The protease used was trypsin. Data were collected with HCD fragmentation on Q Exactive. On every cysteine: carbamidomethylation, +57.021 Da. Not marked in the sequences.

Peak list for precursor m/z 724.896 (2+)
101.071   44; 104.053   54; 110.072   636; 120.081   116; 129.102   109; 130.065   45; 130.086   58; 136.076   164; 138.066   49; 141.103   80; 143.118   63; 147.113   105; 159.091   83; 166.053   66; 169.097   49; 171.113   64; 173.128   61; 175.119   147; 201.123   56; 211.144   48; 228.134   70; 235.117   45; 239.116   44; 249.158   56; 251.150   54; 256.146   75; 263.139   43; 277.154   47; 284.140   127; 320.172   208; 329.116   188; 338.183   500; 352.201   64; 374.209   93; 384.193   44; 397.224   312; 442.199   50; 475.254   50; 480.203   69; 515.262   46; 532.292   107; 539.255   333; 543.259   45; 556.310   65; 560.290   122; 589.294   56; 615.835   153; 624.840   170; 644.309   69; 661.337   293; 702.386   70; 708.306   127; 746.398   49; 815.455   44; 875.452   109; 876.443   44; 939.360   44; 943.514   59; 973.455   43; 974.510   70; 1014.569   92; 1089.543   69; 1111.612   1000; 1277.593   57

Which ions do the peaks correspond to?
m/z 175.119: y1
m/z 589.294: y5
m/z 702.386: y6
m/z 815.455: y7
m/z 943.514: y8
m/z 1014.569: y9
m/z 1111.612: y10
m/z 556.310: y10++
m/z 624.840: y11++
m/z 201.123: b2
m/z 338.183: b3
m/z 374.209: b7++
m/z 615.835: y11-H2O++
m/z 320.172: b3-H2O
m/z 173.128: a2
m/z 141.103: PA-CO internal
m/z 143.118: LG-CO internal
m/z 169.097: PA internal
m/z 171.113: LG internal
m/z 235.117: HP internal
m/z 251.150: LH internal
m/z 101.071: immonium Q
m/z 110.072: immonium H

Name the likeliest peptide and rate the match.
SLHPAQLLGIEDR
Confidence: 0.99